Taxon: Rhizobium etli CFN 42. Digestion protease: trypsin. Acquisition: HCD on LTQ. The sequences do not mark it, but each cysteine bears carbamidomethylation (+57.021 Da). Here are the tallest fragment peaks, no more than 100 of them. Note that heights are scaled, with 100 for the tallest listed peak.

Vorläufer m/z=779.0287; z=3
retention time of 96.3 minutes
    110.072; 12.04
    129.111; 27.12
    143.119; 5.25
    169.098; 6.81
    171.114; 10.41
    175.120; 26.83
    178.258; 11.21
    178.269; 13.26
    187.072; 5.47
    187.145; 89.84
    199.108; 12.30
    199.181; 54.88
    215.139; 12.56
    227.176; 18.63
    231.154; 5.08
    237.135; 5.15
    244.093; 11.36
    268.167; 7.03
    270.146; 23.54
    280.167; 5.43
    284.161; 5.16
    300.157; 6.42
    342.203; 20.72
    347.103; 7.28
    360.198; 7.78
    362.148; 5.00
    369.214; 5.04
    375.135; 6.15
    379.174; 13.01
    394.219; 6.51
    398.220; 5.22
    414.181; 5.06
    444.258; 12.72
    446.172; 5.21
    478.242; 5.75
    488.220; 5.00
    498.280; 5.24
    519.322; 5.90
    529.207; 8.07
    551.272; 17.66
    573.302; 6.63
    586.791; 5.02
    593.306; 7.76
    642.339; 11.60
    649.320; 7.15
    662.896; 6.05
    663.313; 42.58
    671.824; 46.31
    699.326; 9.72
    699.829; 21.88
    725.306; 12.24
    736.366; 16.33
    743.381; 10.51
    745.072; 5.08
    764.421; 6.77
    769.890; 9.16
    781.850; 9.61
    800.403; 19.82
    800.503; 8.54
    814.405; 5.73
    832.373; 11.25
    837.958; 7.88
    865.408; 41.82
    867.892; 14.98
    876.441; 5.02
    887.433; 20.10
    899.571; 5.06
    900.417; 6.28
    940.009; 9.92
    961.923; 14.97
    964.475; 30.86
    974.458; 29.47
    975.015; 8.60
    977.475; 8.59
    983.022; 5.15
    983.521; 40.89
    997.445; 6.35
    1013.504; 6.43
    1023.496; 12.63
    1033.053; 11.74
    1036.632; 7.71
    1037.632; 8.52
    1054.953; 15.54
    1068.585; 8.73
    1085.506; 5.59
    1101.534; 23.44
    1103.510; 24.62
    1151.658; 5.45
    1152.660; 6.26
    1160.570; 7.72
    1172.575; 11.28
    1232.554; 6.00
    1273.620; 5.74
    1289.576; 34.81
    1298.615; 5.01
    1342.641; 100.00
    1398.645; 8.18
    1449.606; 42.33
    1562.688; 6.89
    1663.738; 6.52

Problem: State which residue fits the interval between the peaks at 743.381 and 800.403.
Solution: Subtraction gives 57.022, which matches the residue mass of glycine (G) (57.021).

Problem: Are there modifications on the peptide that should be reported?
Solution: No, nothing to report.

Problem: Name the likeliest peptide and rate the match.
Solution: LLDAGMATICGEESSGTGSSHVR
Estimated confidence: 99%

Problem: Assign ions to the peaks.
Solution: 110.072 (imm(H)), 175.120 (y1), 199.181 (a2), 227.176 (b2), 244.093 (int. DAG), 300.157 (int. LDA), 342.203 (b3), 347.103 (int. CGE), 375.135 (int. DAGM), 394.219 (y3-NH3), 498.280 (y4), 642.339 (y6), 725.306 (y14²⁺), 743.381 (y7), 781.850 (y15²⁺), 800.403 (y8), 832.373 (y16²⁺), 867.892 (y17²⁺), 887.433 (y9), 961.923 (y19²⁺), 997.445 (y20²⁺), 1054.953 (y21²⁺), 1085.506 (b11-H2O), 1289.576 (y13), 1449.606 (y14), 1562.688 (y15), 1663.738 (y16)

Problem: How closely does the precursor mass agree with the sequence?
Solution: The computed m/z is 779.0266; the error is therefore +2.7 ppm.

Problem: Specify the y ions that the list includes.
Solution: y1, y4, y6, y7, y8, y9, y13, y14, y15, y16, y17, y19, y20 and y21.

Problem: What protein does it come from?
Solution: phosphoglucomutase (alpha-D-glucose-1,6-bisphosphate-dependent) (pgm, Q2K484), residues 352 to 374.

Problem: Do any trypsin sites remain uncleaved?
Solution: The peptide contains none.